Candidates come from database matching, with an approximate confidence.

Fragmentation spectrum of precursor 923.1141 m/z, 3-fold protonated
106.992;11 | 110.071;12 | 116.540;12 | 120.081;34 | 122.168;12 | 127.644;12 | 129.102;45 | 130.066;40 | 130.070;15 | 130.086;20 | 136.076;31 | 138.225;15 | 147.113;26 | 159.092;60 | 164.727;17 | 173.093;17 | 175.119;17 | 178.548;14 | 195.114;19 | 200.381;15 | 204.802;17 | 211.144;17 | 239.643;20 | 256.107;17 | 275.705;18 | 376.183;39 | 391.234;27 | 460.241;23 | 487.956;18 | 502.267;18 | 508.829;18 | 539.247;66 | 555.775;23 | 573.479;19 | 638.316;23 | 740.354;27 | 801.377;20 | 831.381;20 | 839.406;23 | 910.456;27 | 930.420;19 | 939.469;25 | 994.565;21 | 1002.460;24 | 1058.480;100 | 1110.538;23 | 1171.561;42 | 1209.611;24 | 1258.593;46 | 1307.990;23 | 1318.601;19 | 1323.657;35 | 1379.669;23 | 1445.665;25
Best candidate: APGGAKEELQEVNWSLGAEYVYNDK (confidence 0.99)
Modified residues: none; Molecular formula: C123H183N31O42; Calculated mass: 2766.3137 Da; Matched intensity: 51%; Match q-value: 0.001; Termini: one end was not made by the enzyme; Stretches of unproven order: A1-E8, L9-E11, G17-A18, N23-D24
Peaks accounted for: 147.113 -> y1, 376.183 -> y3, 539.247 -> y4, 638.316 -> y5, 801.377 -> y6, 930.420 -> y7, 1058.480 -> y9, 1171.561 -> y10, 1258.593 -> y11, 740.354 -> b8, 1110.538 -> b11, 555.775 -> b11++, 1209.611 -> b12, 1323.657 -> b13, 129.102 -> y1-H2O, 130.086 -> y1-NH3, 910.456 -> b18-H2O++, 136.076 -> immonium Y, 159.092 -> immonium W

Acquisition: The biological source of the sample is Prevotella intermedia ATCC 25611 = DSM 20706. Sample details: strain: ATCC 25611. Enzyme: trypsin. Data were collected on Orbitrap Fusion Lumos.